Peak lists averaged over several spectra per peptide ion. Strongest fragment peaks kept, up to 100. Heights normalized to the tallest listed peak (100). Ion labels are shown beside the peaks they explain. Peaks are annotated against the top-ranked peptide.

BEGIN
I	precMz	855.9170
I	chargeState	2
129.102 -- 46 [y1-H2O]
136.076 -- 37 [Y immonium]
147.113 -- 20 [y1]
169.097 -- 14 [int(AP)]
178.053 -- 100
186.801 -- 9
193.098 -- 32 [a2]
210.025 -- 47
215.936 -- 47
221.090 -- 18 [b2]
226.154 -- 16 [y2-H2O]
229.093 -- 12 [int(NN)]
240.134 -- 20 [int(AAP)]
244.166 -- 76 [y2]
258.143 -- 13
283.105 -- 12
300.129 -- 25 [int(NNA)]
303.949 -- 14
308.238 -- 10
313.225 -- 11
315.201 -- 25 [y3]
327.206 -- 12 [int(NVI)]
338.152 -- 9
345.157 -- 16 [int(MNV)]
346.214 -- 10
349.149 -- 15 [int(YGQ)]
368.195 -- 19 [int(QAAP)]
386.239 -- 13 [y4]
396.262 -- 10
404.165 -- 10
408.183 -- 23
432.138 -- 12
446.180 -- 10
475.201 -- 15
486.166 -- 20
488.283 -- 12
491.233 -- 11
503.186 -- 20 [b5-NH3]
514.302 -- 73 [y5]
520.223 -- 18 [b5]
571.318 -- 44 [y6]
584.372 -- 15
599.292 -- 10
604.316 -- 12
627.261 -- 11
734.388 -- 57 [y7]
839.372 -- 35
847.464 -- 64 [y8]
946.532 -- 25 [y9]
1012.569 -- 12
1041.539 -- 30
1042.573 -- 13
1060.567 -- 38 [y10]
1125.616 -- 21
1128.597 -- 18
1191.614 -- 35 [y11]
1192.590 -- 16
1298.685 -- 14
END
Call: GYNNAMNVIYGQAAPK (99%)
Calculated monoisotopic mass: 1709.8195 Da | Cleavages seen: 12 of 15 | Source protein: Chain length determinant protein (wzzB, P76372) | Location: 72-87 | Residues whose order the peaks leave open: G1-Y2, N3-A5

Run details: Source organism: Escherichia coli. Peptides were fragmented with HCD.